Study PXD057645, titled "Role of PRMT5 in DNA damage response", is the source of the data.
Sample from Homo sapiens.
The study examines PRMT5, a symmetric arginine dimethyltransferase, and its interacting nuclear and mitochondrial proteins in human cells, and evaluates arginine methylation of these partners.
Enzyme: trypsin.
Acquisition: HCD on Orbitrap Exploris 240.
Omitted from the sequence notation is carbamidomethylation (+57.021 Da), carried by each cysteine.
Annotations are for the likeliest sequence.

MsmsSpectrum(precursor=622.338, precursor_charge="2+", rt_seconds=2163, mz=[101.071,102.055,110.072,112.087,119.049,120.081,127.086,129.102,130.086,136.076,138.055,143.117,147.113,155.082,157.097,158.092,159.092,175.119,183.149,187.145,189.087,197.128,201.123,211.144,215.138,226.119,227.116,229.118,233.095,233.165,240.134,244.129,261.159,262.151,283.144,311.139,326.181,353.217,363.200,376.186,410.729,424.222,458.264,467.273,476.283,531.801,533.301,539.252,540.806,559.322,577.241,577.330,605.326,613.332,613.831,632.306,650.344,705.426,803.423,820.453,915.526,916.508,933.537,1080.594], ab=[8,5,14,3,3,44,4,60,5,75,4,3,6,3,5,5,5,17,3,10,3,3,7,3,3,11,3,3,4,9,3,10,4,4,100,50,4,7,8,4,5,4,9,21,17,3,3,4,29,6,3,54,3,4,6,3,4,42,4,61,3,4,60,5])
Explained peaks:
m/z 112.087: R-NH3 immonium
m/z 120.081: F immonium
m/z 136.076: Y immonium
m/z 158.092: y1-NH3
m/z 175.119: y1
m/z 187.145: internal TL-CO
m/z 189.087: internal TS
m/z 197.128: internal TL-H2O
m/z 201.123: internal LD-CO
m/z 215.138: internal TL
m/z 229.118: internal LD
m/z 233.165: internal FL-CO
m/z 244.129: internal DK
m/z 261.159: internal FL
m/z 262.151: y2
m/z 283.144: a2
m/z 311.139: b2
m/z 353.217: y6^2
m/z 363.200: y3
m/z 376.186: b6-NH3^2
m/z 410.729: y7^2
m/z 424.222: b3
m/z 458.264: internal LDKT
m/z 467.273: y8^2
m/z 476.283: y4
m/z 531.801: y9-H2O^2
m/z 539.252: b4
m/z 540.806: y9^2
m/z 559.322: y5-H2O
m/z 577.330: y5
m/z 613.332: precursor-H2O^2
m/z 613.831: precursor-NH3^2
m/z 705.426: y6
m/z 803.423: y7-NH3
m/z 820.453: y7
m/z 915.526: y8-H2O
m/z 916.508: y8-NH3
m/z 933.537: y8
Peptide: YFLDKTLTSR
Certainty: very strong
Other possibilities: none
Mods: none | Elemental formula: C57H90N14O17 | Calculated monoisotopic mass: 1242.6608 Da | Intensity explained: 80% | From protein: Branched-chain alpha-ketoacid dehydrogenase kinase (BCKDK, O14874) | Protein positions: 188-197 | Organism: Homo sapiens | Observed mass: 1242.661 Da | Residues the ladder does not order: none